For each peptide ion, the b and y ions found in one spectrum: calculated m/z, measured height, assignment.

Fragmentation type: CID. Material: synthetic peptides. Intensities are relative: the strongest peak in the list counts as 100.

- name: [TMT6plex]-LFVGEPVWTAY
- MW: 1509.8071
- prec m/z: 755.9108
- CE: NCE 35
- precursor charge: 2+
mass | I % | Ion
354.166 | 15 | y3
540.245 | 31 | y4
589.391 | 15 | b3
736.366 | 69 | y6
775.455 | 100 | b5
922.430 | 8 | y8
971.576 | 69 | b7
1157.656 | 46 | b8
1168.567 | 8 | y10
1258.703 | 15 | b9
//

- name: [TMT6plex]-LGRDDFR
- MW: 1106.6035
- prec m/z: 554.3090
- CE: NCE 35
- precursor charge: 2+
mass | I % | Ion
175.119 | 2 | y1
322.187 | 92 | y2
393.719 | 3 | b5(2+)
437.214 | 11 | y3
467.253 | 3 | b6(2+)
671.404 | 14 | b4
786.431 | 100 | b5
933.499 | 3 | b6
//

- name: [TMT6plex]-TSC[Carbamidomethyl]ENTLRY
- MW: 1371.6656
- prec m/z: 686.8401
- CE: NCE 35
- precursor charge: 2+
mass | I % | Ion
331.218 | 10 | b1
338.182 | 3 | y2
418.250 | 10 | b2
451.266 | 10 | y3
552.314 | 7 | y4
578.281 | 13 | b3
596.303 | 100 | b8(2+)
666.357 | 40 | y5
707.323 | 37 | b4
795.400 | 7 | y6
821.366 | 17 | b5
922.414 | 27 | b6
955.430 | 7 | y7
1035.498 | 20 | b7
1042.462 | 27 | y8
//

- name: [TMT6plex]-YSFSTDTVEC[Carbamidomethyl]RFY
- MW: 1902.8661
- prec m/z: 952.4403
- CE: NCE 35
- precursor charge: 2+
mass | I % | Ion
329.150 | 1 | y2
393.234 | 10 | b1
480.266 | 9 | b2
485.251 | 2 | y3
545.237 | 3 | y8(2+)
627.334 | 9 | b3
645.281 | 38 | y4
714.366 | 9 | b4
756.327 | 2 | y12(2+)
774.324 | 13 | y5
788.369 | 30 | b11(2+)
815.414 | 6 | b5
861.903 | 26 | b12(2+)
873.392 | 5 | y6
930.441 | 100 | b6
974.440 | 73 | y7
1031.488 | 11 | b7
1089.467 | 6 | y8
1130.557 | 12 | b8
1190.515 | 6 | y9
1259.599 | 35 | b9
1277.547 | 14 | y10
1419.630 | 3 | b10
1424.615 | 9 | y11
1511.647 | 16 | y12
//

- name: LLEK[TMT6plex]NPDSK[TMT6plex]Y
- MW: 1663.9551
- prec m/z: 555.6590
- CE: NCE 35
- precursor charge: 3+
mass | I % | Ion
182.081 | 2 | y1
227.175 | 8 | b2
270.173 | 1 | y2(2+)
313.689 | 3 | y3(2+)
356.218 | 3 | b3
357.242 | 13 | b4(2+)
371.203 | 3 | y4(2+)
414.263 | 28 | b5(2+)
419.729 | 100 | y5(2+)
462.789 | 10 | b6(2+)
476.750 | 13 | y6(2+)
520.303 | 16 | b7(2+)
539.339 | 24 | y2
563.819 | 2 | b8(2+)
626.371 | 37 | y3
655.379 | 26 | y7(2+)
713.476 | 9 | b4
719.901 | 22 | y8(2+)
741.398 | 17 | y4
742.448 | 8 | b9(2+)
776.443 | 1 | y9(2+)
827.519 | 33 | b5
838.451 | 51 | y5
952.494 | 8 | y6
//